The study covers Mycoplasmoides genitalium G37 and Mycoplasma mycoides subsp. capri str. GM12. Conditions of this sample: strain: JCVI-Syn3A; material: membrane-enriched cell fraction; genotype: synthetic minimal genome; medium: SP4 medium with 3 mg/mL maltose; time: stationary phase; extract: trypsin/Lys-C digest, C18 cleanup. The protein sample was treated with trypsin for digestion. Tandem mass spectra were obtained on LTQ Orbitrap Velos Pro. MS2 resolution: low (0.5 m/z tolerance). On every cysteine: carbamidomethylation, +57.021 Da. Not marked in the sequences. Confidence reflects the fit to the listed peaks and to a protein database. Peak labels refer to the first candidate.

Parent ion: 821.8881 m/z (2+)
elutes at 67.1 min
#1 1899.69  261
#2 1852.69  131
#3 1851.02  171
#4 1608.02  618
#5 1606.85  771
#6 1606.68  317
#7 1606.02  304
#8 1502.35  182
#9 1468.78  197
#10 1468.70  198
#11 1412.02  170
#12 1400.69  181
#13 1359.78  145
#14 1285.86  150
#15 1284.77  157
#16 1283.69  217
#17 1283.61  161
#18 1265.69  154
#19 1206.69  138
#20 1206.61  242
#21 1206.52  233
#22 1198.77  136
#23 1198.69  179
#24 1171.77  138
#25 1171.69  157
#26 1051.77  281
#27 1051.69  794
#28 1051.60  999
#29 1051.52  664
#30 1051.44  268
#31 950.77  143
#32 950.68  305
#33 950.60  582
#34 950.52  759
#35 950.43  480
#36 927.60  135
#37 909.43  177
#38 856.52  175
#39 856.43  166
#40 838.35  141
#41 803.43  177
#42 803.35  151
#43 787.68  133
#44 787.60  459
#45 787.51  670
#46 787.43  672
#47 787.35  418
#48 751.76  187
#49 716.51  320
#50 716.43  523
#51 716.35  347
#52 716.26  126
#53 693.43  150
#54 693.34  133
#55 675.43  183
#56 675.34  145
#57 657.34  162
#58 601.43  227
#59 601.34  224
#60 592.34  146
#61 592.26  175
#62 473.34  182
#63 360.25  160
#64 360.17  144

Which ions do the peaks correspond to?
360.25 = y3 +GQR | 473.34 = y4 +L | 601.43 = y5 +Q | 716.43 = y6 +D | 787.43 = y7 +A | 950.52 = y8 +Y | 1051.60 = y9 +T | 1198.69 = y10 +F | 1400.69 = y12 +DS | 592.26 = b5 | 693.43 = b6 +T | 856.52 = b7 +Y | 927.60 = b8 +A | 1283.69 = b11 +DQL | 1468.70 = b13 +GQ | 675.43 = b6-H2O | 838.35 = b7-H2O | 909.43 = b8-H2O | 1265.69 = b11-H2O | 1284.77 = b11 isotope

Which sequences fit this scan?
LEDSFTYADQLGQR (0.99)

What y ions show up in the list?
y3, y4, y5, y6, y7, y8, y9, y10 and y12.

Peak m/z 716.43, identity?
The ion observed at m/z 716.43 is y6. It represents the last 6 residues (DQLGQR), charge 1+.

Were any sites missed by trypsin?
None.

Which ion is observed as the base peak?
m/z 1051.60: y9, the last 9 residues (TYADQLGQR), charge 1+.